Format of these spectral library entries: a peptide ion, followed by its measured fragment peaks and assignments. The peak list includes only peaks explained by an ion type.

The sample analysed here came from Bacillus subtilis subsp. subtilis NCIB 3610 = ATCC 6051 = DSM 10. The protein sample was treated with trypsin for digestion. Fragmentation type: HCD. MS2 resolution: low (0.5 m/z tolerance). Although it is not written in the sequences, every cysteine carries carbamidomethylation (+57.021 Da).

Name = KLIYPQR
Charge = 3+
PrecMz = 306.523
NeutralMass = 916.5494
mz, int, Annotation
200.81, 27, y3²⁺
224.19, 19, b2-H2O
225.16, 20, b2-NH3
242.19, 12, b2
285.10, 6, y2-H2O
286.13, 30, y2-NH3
303.23, 49, y2
327.21, 16, a3
337.27, 37, b3-H2O
355.27, 51, b3
356.23, 16, b3 M+1
383.16, 16, y3-NH3
400.21, 100, y3
401.19, 38, y3 M+1
How sure: 0.90

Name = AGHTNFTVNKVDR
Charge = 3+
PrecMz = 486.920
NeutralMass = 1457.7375
mz, int, Annotation
266.17, 28, b3
290.22, 25, y2
316.38, 36, y5²⁺
389.21, 69, y3
444.34, 68, y11³⁺
481.17, 82, b5
517.24, 44, y4
597.26, 33, y10²⁺
614.26, 23, y5-NH3
631.29, 100, y5
632.35, 26, y5 M+1
730.39, 42, y6
How sure: 0.99

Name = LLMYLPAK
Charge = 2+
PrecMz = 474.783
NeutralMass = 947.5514
mz, int, Annotation
201.10, 9, y2-NH3
218.13, 8, y2
227.14, 33, b2
297.08, 6, y3-H2O
315.19, 100, y3
361.83, 7, y6²⁺
428.23, 20, y4
591.25, 24, y5
592.30, 11, y5 M+1
722.30, 72, y6
723.30, 20, y6 M+1
835.40, 19, y7
836.50, 7, y7 M+1
How sure: 0.99

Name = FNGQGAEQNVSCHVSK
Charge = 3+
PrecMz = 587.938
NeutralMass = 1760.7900
mz, int, Annotation
234.19, 54, y2
245.07, 45, b2-NH3
262.06, 55, b2
319.12, 44, b3
333.16, 24, y3
470.17, 27, y4
481.84, 18, y13³⁺
630.04, 24, y11²⁺
658.25, 28, y12²⁺
713.34, 23, y13-H2O²⁺
717.28, 100, y6
718.32, 42, y6 M+1
750.96, 39, y14²⁺
816.36, 32, y7
930.41, 44, y8
1187.51, 17, y10
How sure: 0.99

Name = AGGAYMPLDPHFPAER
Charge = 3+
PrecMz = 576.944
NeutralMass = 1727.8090
mz, int, Annotation
229.09, 30, a4
257.16, 20, b4
375.14, 14, y3
378.87, 29, y6²⁺
392.15, 21, a5
420.17, 18, b5
427.33, 70, y7²⁺
472.15, 35, y4
473.15, 11, y4 M+1
484.79, 14, y8²⁺
589.97, 100, y10²⁺
619.20, 27, y5
620.29, 11, y5 M+1
655.44, 30, y11²⁺
853.32, 76, y7
854.36, 30, y7 M+1
968.36, 15, y8
1178.65, 15, y10
How sure: 0.99